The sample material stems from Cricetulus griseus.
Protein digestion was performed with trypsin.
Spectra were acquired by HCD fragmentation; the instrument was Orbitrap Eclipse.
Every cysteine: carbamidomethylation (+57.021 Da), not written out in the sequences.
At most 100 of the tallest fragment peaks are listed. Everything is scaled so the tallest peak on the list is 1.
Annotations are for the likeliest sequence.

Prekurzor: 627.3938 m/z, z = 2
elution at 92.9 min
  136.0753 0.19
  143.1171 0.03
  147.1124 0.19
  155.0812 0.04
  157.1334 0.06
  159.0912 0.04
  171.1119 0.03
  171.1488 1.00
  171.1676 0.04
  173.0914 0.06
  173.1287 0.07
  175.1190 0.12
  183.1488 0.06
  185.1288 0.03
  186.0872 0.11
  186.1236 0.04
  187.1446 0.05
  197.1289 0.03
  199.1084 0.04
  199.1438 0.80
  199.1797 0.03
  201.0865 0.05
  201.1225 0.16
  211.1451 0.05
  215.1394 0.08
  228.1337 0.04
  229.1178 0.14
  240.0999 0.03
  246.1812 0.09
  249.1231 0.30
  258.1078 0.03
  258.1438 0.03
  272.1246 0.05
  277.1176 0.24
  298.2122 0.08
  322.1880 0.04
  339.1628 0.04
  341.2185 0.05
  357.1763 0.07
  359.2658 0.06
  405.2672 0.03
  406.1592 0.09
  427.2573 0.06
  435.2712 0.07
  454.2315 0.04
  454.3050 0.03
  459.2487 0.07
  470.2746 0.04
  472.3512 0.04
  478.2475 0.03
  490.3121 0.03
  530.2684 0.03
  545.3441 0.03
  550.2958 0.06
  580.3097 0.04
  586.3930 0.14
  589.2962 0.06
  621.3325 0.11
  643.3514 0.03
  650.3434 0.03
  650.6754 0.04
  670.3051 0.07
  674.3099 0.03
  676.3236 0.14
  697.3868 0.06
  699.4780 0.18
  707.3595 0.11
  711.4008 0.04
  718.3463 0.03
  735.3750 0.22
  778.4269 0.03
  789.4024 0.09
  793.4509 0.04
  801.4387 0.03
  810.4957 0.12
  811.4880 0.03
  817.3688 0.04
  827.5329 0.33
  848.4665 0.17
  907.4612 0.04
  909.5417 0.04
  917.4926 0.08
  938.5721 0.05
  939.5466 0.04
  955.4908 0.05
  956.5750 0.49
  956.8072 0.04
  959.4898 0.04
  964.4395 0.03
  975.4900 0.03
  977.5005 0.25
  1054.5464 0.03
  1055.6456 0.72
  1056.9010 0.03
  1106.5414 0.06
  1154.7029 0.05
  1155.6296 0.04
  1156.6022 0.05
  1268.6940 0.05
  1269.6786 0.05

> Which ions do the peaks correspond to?
147.1124	y1
246.1812	y2
359.2658	y3
472.3512	y4
586.3930	y5
699.4780	y6
827.5329	y7
956.5750	y8
1055.6456	y9
1154.7029	y10
199.1438	b2
298.2122	b3
427.2573	b4
938.5721	y8-H2O
939.5466	y8-NH3
470.2746	y8-NH3++
171.1488	a2
201.1225	VE-CO internal
228.1337	LN internal
229.1178	VE internal
240.0999	EQ-H2O internal
258.1078	EQ internal
341.2185	LNL internal
357.1763	VEQ internal
454.3050	LNLL internal

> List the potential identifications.
VVVEQLNLLVK, 99%
Further peaks fit a co-eluting peptide: FEELNADLFR [z=2] - y1 175.1190, b2 277.1176, y2 322.1880, b3 406.1592, y3 435.2712, y4 550.2958, y5 621.3325, y6 735.3750, y7 848.4665, y8 977.5005, y9 1106.5414